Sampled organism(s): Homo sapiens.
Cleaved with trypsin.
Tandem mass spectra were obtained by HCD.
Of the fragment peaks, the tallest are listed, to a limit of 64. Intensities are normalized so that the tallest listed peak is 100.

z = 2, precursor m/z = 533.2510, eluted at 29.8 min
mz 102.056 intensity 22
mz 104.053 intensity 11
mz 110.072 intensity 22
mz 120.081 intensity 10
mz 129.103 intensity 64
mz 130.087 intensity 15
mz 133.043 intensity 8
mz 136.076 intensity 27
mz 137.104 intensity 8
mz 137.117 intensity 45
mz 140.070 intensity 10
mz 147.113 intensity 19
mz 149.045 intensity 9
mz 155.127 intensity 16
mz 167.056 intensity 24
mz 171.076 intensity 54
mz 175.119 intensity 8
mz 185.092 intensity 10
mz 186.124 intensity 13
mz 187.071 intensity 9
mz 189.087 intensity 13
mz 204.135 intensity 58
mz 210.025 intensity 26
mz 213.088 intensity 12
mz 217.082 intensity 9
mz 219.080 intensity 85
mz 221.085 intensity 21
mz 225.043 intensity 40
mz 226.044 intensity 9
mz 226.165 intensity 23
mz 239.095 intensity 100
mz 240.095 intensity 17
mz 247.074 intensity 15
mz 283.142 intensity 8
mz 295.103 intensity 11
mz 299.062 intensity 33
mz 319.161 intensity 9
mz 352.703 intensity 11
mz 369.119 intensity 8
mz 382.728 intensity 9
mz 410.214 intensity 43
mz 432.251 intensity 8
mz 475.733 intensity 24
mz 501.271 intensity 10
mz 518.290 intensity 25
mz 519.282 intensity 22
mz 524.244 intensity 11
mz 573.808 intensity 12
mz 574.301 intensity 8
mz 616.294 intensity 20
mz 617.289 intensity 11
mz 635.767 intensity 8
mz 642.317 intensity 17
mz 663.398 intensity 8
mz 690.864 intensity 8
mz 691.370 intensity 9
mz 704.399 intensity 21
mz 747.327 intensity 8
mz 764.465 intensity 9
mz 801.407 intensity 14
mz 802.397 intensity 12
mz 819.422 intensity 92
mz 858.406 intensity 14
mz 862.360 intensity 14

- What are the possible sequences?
  DMN(deam)GKSLDGK [confident]

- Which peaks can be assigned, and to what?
  y1 +K = 147.11, y2 +G = 204.14, y3 +D = 319.16, y4 +L = 432.25, y5 +S = 519.28, y7 +GK = 704.40, y7^2+ = 352.70, y8 +N(deam) = 819.42, y8^2+ = 410.21, y9^2+ +M = 475.73, b2 +DM = 247.07, b7 = 747.33, b8 +D = 862.36, y1-H2O = 129.10, y1-NH3 = 130.09, y2-H2O = 186.12, y5-H2O = 501.27, y8-H2O = 801.41, y8-NH3 = 802.40, a2 = 219.08, parent-H2O^2+ = 524.24, Imm-M = 104.05

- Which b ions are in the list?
  b2, b7 and b8.